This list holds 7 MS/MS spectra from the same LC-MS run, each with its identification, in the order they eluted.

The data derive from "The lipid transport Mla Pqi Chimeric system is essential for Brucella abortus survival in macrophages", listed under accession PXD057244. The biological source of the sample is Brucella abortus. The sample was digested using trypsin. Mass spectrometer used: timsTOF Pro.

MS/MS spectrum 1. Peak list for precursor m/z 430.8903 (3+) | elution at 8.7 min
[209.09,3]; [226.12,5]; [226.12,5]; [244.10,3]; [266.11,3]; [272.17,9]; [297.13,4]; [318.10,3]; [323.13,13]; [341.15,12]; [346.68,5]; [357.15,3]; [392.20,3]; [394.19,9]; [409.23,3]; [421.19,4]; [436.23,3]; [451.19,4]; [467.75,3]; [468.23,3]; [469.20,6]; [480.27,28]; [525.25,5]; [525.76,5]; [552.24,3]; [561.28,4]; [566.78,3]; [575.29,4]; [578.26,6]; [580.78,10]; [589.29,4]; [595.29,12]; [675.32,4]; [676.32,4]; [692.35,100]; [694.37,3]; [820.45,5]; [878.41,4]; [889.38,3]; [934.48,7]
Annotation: y2 +PR 272.17, y3 +H 409.23, y4 +A 480.27, y5 +D 595.29, y6 +P 692.35, y6^2 346.68, y7 +K 820.45, y8 +N 934.48, y8^2 467.75, y9^2 +D 525.25, y11^2 +GA 589.29, y3-NH3 392.20, y5-NH3 578.26, y6-NH3 675.32, y11-NH3^2 580.78
Sequences that fit:
  IGADNKPDAHPR [99%]

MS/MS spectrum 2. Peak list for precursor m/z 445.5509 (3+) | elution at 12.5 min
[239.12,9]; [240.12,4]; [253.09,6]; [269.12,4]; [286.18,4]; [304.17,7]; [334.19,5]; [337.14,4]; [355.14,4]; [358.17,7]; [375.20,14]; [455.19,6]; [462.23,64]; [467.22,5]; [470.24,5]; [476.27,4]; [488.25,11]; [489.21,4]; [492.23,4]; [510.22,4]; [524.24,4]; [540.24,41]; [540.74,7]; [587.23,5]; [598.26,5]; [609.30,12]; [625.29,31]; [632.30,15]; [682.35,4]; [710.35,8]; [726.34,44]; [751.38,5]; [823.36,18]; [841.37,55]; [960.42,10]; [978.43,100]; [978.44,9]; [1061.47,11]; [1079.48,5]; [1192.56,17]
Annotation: y3 +AER 375.20, y4 +S 462.23, y5 +Y 625.29, y6 +T 726.34, y7 +D 841.37, y8 +H 978.43, y9 +T 1079.48, y9^2 540.24, y10 +L 1192.56, y11^2 +A 632.30, b6 609.30, b7 +T 710.35, y3-NH3 358.17, y7-H2O 823.36, internal-TH 239.12, internal-HD 253.09, internal-ALT 286.18, internal-THDT 455.19, internal-LTHD 467.22
Sequences that fit:
  AALTHDTYSAER [99%]

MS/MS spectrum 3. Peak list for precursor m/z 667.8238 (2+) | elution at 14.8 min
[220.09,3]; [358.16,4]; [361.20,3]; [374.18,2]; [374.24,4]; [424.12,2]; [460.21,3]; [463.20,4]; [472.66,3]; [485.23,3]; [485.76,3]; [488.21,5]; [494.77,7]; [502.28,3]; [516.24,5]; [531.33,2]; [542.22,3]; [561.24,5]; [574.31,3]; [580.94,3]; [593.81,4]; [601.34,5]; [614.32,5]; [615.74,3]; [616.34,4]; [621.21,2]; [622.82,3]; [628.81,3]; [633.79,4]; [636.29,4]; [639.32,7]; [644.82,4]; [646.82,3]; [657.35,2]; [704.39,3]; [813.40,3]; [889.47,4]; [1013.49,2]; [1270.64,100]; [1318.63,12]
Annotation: y5 601.34, b4 488.21, b9^2 516.24, b9-H2O 1013.49, a4 460.21
Sequences that fit:
  TRDDM(ox)VPLSER [90%]

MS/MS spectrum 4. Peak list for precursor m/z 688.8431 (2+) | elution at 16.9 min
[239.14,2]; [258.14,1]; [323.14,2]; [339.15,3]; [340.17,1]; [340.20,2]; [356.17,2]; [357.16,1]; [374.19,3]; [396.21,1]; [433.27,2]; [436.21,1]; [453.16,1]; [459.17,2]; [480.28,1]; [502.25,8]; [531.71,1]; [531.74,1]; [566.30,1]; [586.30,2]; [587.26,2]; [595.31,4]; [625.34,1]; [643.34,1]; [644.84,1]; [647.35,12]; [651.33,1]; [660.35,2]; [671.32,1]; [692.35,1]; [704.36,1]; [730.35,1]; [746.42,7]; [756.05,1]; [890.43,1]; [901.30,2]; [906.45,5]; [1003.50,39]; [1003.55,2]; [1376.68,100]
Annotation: y7 647.35, y8 +V 746.42, y9 +C(cam) 906.45, y10 +P 1003.50, y10^2 502.25, y11^2 +K 566.30, b4 374.19, b7 +PC(cam)V 730.35, y12-NH3^2 586.30, y13-H2O^2 651.33, b4-H2O 356.17, b4-NH3 357.16, p 1376.68
Sequences that fit:
  GMGKPC(cam)VSGAGSLR [90%]

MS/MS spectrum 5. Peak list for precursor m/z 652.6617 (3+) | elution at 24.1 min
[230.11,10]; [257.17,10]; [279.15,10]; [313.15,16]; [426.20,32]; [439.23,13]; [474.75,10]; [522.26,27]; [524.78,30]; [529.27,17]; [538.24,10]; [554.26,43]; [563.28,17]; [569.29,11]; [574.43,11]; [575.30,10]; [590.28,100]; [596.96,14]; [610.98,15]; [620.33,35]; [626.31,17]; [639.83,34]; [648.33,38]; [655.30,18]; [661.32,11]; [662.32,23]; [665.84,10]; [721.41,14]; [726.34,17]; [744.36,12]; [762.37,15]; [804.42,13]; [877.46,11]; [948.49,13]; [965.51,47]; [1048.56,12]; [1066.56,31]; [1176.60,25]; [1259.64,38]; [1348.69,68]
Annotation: y7 590.28, y8 +A 661.32, y9 +T 762.37, b5 522.26, b10 965.51, b11 +T 1066.56, b13^2 +QT 648.33, y9-H2O 744.36, b11-H2O^2 524.78, b12-H2O 1176.60, b13-NH3^2 639.83, b14-H2O 1348.69
Sequences that fit:
  AIAEHVVSSATQTAPTGTSGA [90%]

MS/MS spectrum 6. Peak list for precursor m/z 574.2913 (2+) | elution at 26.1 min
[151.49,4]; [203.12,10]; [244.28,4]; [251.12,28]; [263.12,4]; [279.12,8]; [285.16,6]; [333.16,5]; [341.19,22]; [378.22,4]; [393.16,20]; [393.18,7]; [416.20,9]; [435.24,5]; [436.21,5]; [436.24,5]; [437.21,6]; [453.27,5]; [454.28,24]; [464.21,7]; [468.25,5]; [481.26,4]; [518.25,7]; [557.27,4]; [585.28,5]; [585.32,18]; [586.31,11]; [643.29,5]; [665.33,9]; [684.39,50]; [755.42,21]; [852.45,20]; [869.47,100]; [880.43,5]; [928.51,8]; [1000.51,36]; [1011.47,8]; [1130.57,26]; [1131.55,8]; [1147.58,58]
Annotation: y3 +HGK 341.19, y4 +L 454.28, y5 +M 585.32, y6 +V 684.39, y7 +A 755.42, y7^2 378.22, y8 +N 869.47, y9 +M 1000.51, b2 +FM 279.12, b3 +N 393.16, y8-NH3 852.45, a2 251.12, p 1147.58, internal-NAV 285.16, internal-VMLH 481.26
Sequences that fit:
  FMNAVMLHGK [99%]

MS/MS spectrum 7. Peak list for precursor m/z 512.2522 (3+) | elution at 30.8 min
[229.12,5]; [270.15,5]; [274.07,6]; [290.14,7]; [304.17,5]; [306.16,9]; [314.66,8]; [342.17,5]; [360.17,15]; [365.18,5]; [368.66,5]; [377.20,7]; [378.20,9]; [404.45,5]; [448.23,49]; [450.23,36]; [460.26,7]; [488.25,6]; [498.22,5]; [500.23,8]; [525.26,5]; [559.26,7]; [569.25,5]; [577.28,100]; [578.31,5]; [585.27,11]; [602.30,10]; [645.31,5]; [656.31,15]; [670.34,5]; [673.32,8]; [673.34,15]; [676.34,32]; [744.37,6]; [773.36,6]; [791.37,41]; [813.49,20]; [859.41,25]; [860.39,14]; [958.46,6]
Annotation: y2 +MR 306.16, y3 +A 377.20, y4 +A 448.23, y5 +E 577.28, y6 +V 676.34, y7 +D 791.37, b4 488.25, b5 +N 602.30, b6 +A 673.34, b7 +A 744.37, b8 +D 859.41, b9 +V 958.46, y3-NH3 360.17, y5-H2O 559.26, y7-H2O 773.36, b5-NH3 585.27, b6-NH3 656.31, a4 460.26
Sequences that fit:
  MKDLNAADVEAAMR [99%]